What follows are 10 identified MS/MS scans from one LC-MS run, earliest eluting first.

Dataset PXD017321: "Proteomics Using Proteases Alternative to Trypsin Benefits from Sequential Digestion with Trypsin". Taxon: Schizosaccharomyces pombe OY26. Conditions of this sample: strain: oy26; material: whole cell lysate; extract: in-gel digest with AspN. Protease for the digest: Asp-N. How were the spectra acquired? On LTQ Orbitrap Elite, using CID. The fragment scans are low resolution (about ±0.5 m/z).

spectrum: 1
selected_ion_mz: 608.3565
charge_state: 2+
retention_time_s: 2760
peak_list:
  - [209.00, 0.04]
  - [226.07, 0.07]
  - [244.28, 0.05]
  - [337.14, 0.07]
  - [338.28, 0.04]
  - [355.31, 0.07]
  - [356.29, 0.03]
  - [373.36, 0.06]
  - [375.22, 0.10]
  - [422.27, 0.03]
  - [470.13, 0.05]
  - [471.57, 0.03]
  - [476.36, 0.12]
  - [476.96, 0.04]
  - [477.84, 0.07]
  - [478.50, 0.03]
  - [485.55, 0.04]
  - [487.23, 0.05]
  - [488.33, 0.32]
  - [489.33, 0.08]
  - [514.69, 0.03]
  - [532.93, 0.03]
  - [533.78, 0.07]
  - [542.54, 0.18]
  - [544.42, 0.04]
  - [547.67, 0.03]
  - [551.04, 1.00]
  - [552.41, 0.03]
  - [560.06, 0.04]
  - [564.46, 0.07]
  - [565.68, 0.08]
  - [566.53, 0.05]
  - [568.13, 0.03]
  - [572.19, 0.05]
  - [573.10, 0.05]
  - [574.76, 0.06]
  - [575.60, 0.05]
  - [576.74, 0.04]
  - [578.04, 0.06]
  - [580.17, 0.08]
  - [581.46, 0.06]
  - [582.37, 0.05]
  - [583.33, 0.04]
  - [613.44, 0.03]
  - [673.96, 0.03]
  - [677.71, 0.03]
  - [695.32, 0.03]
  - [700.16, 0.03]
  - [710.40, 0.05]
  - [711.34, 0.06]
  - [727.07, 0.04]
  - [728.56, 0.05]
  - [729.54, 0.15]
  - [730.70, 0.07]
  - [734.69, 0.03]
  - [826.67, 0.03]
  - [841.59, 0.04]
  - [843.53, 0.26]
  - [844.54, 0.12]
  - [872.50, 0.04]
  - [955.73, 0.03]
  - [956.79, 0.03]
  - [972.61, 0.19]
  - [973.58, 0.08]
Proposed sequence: DKENKILSIR, probability 0.99
Theoretical neutral mass: 1214.6983 Da | Share of listed intensity explained: 55% | Bonds covered: 6 of 9 | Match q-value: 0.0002 | Measured neutral mass: 1214.698 Da
Assigned peaks: 551.04 [y9²⁺] | 488.33 [y4] | 843.53 [y7] | 972.61 [y8] | 729.54 [y6] | 844.54 [y7 M+1] | 375.22 [y3] | 973.58 [y8 M+1] | 489.33 [y4 M+1] | 730.70 [y6 M+1] | 226.07 [b2-H2O] | 711.34 [b6-NH3] | 710.40 [b6-H2O] | 244.28 [b2] | 470.13 [b4-NH3] | 487.23 [b4] | 841.59 [b7]

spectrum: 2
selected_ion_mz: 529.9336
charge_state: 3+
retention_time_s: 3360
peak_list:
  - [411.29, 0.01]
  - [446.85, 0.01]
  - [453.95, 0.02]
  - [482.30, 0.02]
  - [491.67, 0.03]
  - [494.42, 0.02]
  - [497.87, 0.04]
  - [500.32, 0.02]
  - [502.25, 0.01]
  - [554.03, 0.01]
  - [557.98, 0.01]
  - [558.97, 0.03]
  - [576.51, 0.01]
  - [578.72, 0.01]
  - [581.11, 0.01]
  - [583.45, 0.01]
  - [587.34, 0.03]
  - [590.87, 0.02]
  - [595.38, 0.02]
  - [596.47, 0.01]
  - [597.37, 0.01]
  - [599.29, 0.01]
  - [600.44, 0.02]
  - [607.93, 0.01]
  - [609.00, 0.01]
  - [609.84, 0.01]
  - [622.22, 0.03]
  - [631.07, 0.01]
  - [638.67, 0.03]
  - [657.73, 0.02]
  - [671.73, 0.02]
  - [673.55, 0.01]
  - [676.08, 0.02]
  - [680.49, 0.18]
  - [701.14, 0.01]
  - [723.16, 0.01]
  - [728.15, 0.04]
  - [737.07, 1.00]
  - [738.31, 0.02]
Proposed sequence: DKDAKVGSATAEEGIP, probability 0.90
Theoretical neutral mass: 1586.7788 Da | Share of listed intensity explained: 66% | Bonds covered: 2 of 15 | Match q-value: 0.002 | Measured neutral mass: 1586.779 Da
Assigned peaks: 737.07 [y15²⁺ or b15²⁺] | 680.49 [b14²⁺] | 587.34 [b12²⁺]

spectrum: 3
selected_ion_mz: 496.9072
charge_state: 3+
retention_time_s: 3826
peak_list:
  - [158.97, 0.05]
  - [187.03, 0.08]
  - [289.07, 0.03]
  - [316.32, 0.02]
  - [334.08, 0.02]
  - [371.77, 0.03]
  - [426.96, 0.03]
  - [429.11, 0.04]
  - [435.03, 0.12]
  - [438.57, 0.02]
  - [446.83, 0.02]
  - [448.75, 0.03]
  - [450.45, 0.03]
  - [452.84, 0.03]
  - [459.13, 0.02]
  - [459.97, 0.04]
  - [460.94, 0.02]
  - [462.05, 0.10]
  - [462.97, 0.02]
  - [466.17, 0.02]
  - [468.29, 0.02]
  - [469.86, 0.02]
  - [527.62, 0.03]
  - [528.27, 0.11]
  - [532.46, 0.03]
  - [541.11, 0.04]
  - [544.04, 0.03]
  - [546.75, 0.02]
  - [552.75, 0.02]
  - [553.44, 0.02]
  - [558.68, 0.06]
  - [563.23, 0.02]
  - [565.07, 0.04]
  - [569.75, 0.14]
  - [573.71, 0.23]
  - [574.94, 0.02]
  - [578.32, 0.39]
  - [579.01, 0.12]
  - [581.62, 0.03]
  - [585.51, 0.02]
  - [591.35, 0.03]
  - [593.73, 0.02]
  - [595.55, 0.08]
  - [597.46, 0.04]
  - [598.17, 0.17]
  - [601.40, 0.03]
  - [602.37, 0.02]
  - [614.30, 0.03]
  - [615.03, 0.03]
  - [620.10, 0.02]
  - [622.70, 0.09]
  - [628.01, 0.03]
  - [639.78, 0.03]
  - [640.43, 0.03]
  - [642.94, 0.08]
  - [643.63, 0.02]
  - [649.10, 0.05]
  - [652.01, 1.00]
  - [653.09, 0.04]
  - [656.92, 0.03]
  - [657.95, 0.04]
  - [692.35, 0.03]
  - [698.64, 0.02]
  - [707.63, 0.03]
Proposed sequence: DAFTSAGERHIEVG, probability 0.99
Theoretical neutral mass: 1487.7005 Da | Share of listed intensity explained: 42% | Bonds covered: 2 of 13 | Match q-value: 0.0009 | Measured neutral mass: 1487.700 Da
Assigned peaks: 652.01 [y12²⁺] | 578.32 [y11²⁺] | 569.75 [y11-NH3²⁺ or y11-H2O²⁺] | 435.03 [b4 or y12³⁺] | 187.03 [b2] | 334.08 [b3]

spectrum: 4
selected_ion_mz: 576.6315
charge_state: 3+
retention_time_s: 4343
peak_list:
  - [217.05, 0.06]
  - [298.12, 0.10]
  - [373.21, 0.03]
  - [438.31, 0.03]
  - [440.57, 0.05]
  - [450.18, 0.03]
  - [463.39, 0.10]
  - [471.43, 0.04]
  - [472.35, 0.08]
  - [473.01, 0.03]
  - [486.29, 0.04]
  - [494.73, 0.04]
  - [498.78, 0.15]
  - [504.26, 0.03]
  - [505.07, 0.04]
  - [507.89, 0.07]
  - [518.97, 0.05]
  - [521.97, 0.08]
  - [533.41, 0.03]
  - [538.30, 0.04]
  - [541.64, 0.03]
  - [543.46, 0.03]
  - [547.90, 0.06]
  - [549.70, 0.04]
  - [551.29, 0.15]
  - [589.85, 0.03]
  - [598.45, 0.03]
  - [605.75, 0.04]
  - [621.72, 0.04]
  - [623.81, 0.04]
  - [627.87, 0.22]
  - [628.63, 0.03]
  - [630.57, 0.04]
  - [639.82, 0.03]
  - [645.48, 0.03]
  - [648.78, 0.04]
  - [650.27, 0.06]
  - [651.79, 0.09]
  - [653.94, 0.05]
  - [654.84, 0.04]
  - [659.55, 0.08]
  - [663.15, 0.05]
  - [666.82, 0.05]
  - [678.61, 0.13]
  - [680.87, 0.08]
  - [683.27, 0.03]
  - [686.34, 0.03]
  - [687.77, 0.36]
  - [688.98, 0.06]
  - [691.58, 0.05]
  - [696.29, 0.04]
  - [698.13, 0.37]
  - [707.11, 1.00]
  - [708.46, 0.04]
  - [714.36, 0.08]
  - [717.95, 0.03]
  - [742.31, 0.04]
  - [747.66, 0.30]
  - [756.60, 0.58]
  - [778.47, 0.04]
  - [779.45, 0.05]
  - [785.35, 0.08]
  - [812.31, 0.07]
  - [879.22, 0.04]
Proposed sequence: DTVGTLVTRAYTSKES, probability 0.99
Theoretical neutral mass: 1726.8737 Da | Share of listed intensity explained: 57% | Bonds covered: 9 of 15 | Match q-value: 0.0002 | Measured neutral mass: 1726.873 Da
Assigned peaks: 707.11 [y13²⁺] | 756.60 [y14²⁺] | 698.13 [y13-H2O²⁺] | 747.66 [b14²⁺ or y14-H2O²⁺] | 627.87 [y11²⁺] | 551.29 [y5] | 678.61 [y12²⁺] | 463.39 [b9-H2O²⁺] | 298.12 [b3-H2O] | 521.97 [y9²⁺] | 472.35 [b9²⁺] | 714.36 [y6] | 785.35 [y7] | 450.18 [y4] | 686.34 [b7] | 373.21 [b4]

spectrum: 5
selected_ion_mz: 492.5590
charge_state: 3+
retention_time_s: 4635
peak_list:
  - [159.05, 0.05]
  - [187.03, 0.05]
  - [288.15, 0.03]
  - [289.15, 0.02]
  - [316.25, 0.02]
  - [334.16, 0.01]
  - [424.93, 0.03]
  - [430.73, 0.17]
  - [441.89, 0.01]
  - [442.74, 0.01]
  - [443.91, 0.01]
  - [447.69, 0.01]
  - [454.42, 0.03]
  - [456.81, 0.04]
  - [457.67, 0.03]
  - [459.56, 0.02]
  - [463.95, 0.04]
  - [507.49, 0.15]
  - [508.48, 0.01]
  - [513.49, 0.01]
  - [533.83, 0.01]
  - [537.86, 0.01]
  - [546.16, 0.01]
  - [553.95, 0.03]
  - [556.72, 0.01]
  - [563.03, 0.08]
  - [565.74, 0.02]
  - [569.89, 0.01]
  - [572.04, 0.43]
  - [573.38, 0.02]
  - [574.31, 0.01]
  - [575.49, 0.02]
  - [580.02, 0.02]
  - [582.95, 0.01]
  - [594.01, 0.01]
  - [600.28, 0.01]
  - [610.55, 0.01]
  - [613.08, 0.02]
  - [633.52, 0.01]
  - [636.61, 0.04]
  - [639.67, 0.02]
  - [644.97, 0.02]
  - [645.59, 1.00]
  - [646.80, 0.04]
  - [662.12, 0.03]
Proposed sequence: DAFETGSWKFKC[Carbamidomethyl], probability 0.90
Theoretical neutral mass: 1474.6551 Da | Share of listed intensity explained: 71% | Bonds covered: 4 of 11 | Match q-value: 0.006 | Measured neutral mass: 1474.655 Da
Assigned peaks: 645.59 [y10²⁺] | 572.04 [y9²⁺] | 430.73 [y10³⁺] | 507.49 [y8²⁺] | 563.03 [y9-H2O²⁺] | 187.03 [b2] | 456.81 [y7²⁺]

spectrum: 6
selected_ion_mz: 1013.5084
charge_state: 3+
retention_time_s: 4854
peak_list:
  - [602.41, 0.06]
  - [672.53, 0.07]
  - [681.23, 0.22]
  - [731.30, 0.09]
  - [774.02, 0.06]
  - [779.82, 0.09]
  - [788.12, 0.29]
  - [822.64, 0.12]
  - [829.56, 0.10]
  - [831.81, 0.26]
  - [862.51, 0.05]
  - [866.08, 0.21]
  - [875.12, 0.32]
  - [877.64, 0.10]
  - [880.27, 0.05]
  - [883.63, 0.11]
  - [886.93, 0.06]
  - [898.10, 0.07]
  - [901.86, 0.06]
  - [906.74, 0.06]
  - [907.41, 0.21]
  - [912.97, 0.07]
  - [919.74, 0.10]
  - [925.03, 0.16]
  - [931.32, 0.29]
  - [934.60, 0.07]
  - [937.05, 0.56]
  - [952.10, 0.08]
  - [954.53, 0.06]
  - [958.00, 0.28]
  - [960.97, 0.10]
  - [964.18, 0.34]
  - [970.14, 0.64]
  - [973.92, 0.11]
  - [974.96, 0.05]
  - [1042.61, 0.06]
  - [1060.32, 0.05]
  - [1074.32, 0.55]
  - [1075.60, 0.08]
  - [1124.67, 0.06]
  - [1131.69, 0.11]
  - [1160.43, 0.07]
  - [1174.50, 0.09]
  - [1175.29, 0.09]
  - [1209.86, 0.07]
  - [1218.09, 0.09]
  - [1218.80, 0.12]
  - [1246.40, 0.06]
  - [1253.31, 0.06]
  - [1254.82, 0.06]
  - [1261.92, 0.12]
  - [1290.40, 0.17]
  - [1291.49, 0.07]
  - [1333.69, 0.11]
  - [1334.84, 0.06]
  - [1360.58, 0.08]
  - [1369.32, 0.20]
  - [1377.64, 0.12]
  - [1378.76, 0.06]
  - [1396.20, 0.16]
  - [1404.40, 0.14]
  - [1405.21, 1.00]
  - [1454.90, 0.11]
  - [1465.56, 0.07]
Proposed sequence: DSVAQKYAARNGVTLSSPTAEGGSSSGSAAVI, probability 0.90
Theoretical neutral mass: 3037.4952 Da | Share of listed intensity explained: 44% | Bonds covered: 12 of 31 | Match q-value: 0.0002 | Measured neutral mass: 3037.503 Da
Assigned peaks: 970.14 [b31³⁺] | 937.05 [b30³⁺] | 1074.32 [b21²⁺] | 875.12 [b17²⁺] | 788.12 [b15²⁺] | 831.81 [b16²⁺] | 681.23 [b13²⁺] | 866.08 [b17-H2O²⁺] | 1369.32 [b29²⁺ or y29²⁺] | 1290.40 [b27²⁺ or y15] | 1377.64 [y16] | 822.64 [b16-H2O²⁺] | 973.92 [b19²⁺] | 1333.69 [y28²⁺ or b28²⁺] | 1174.50 [b24²⁺] | 1218.09 [b25²⁺] | 731.30 [b14²⁺] | 934.60 [b9] | 1378.76 [y16 M+1]

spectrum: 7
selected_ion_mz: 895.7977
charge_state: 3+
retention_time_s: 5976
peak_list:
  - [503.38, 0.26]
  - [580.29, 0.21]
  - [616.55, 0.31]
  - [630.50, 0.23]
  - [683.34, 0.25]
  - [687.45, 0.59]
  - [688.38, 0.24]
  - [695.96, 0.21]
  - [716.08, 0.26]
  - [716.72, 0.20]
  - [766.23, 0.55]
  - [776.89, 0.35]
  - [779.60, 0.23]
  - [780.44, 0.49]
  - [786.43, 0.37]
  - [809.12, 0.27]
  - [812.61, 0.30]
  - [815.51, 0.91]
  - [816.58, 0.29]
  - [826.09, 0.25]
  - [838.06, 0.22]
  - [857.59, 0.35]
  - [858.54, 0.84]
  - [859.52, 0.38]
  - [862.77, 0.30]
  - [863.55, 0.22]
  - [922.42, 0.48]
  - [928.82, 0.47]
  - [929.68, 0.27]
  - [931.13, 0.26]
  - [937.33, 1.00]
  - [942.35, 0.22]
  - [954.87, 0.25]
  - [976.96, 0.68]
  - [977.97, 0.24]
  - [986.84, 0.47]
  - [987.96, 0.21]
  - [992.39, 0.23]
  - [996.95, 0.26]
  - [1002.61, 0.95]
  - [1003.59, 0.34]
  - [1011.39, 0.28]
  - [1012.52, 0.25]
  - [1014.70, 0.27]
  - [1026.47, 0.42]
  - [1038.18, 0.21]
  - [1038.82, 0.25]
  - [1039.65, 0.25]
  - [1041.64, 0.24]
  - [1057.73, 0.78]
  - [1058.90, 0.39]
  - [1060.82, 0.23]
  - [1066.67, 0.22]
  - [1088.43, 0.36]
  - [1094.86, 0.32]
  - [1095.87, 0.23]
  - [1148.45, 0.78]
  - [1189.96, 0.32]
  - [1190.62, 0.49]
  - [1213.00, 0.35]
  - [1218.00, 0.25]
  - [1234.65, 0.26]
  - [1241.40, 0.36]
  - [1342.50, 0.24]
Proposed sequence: DFEYQMEIAKKLTC[Carbamidomethyl]AAVAIKRAE, probability 0.99
Theoretical neutral mass: 2684.3666 Da | Share of listed intensity explained: 22% | Bonds covered: 11 of 22 | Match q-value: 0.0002 | Measured neutral mass: 2684.371 Da
Assigned peaks: 815.51 [y15²⁺] | 687.45 [y6] | 780.44 [y14²⁺] | 928.82 [y9] | 786.43 [y7] | 1088.43 [y10] | 857.59 [y8] | 616.55 [y5] | 929.68 [y9 M+1] | 503.38 [y4] | 716.08 [y13²⁺] | 683.34 [b5] | 688.38 [y6 M+1]

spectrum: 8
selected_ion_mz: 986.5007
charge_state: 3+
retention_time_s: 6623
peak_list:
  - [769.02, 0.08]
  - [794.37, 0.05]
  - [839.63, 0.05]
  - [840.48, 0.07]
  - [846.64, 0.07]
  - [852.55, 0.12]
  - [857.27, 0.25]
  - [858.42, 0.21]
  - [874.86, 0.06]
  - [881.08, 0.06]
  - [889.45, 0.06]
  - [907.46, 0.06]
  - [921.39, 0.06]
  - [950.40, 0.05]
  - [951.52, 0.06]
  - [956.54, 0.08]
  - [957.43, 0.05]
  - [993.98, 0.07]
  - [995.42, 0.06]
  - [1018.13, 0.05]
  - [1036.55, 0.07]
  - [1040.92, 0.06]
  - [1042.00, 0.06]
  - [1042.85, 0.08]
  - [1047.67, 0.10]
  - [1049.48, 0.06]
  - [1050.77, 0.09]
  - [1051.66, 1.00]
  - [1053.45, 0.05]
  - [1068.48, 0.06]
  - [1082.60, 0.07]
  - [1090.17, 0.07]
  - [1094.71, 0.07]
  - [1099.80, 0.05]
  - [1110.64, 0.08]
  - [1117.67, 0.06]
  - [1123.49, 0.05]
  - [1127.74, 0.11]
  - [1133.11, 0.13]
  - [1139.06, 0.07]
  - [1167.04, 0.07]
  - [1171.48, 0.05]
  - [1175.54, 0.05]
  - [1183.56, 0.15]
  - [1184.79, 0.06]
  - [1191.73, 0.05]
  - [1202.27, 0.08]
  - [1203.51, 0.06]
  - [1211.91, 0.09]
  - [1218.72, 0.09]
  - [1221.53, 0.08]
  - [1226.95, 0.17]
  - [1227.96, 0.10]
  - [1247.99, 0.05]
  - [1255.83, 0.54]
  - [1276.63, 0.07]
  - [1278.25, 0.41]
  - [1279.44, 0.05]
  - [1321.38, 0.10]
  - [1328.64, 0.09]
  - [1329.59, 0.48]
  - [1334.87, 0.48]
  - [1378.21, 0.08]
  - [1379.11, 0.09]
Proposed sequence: DSVFGSTTEAAQLKKNYFLPENIISNA, probability 0.90
Theoretical neutral mass: 2956.4818 Da | Share of listed intensity explained: 11% | Bonds covered: 7 of 26 | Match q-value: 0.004 | Measured neutral mass: 2956.480 Da
Assigned peaks: 857.27 [y8] | 1226.95 [y22²⁺] | 1183.56 [y21²⁺] | 1328.64 [y24²⁺] | 1221.53 [b22²⁺] | 1117.67 [y10] | 995.42 [b10]

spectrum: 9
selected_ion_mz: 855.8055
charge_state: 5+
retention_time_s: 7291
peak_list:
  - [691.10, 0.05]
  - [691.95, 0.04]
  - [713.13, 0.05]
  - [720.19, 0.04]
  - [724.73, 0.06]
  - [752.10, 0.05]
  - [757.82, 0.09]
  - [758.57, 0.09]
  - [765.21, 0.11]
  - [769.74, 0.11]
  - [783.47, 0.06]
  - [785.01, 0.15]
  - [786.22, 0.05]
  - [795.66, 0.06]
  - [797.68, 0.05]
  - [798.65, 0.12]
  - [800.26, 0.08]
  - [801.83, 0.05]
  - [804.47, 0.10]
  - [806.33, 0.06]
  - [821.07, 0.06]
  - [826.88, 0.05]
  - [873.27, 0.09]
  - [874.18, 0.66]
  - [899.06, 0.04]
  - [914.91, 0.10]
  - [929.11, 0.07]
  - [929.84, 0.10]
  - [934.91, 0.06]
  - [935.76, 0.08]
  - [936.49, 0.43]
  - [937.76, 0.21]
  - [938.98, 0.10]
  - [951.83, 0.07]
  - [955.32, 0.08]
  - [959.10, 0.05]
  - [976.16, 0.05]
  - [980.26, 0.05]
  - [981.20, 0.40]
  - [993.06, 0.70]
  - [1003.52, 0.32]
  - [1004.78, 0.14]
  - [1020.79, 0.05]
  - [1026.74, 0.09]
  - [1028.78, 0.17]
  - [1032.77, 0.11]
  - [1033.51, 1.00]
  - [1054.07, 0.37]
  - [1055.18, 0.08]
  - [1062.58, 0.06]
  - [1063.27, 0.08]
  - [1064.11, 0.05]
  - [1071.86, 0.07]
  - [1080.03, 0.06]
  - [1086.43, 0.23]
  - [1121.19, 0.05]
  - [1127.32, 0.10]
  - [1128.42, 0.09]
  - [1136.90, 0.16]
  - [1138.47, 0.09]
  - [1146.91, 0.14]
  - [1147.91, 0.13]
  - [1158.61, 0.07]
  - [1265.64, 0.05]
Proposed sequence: DDDHPSHFGPLYGVGFELWTMQPNIRFSNIYVGHSIE, probability 0.90
Theoretical neutral mass: 4273.9956 Da | Share of listed intensity explained: 6% | Bonds covered: 4 of 36 | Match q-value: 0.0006 | Measured neutral mass: 4273.991 Da
Assigned peaks: 937.76 [y16²⁺] | 1146.91 [y19²⁺] | 804.47 [y7] | 757.82 [b20³⁺]

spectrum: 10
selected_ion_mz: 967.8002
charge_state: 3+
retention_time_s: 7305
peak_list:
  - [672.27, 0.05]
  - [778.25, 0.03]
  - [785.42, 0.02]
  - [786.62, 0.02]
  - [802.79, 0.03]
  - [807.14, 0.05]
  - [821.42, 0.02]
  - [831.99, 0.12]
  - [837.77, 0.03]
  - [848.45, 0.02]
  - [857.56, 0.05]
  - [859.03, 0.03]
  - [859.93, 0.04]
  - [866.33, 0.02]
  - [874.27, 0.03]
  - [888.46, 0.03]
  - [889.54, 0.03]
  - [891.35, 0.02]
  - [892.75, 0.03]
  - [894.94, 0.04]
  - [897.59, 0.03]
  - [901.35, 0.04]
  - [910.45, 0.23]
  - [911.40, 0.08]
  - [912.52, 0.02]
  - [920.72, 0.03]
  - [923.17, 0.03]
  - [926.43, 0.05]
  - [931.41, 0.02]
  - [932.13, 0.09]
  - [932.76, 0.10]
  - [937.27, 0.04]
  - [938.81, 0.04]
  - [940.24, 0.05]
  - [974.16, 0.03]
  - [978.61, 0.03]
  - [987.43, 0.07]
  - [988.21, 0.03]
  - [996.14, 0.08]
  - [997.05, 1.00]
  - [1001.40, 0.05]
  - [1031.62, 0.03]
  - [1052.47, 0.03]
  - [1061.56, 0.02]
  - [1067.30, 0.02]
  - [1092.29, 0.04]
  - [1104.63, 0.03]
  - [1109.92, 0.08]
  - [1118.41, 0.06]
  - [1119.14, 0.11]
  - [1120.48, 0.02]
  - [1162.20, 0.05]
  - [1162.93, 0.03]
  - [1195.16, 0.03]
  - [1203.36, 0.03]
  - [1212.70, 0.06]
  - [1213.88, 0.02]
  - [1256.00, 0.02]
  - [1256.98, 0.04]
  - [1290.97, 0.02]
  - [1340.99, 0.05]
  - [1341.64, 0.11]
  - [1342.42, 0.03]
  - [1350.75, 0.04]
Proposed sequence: DYTKEC[Carbamidomethyl]IASGFTMARFLPFSTSSTLA, probability 0.90
Theoretical neutral mass: 2900.3725 Da | Share of listed intensity explained: 13% | Bonds covered: 0 of 25 | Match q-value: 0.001 | Measured neutral mass: 2900.379 Da
Assigned peaks: 910.45 [y9 or b7] | 831.99 [b22-H2O³⁺] | 1109.92 [b19-H2O²⁺ or b19-NH3²⁺] | 996.14 [b17²⁺ or y19²⁺]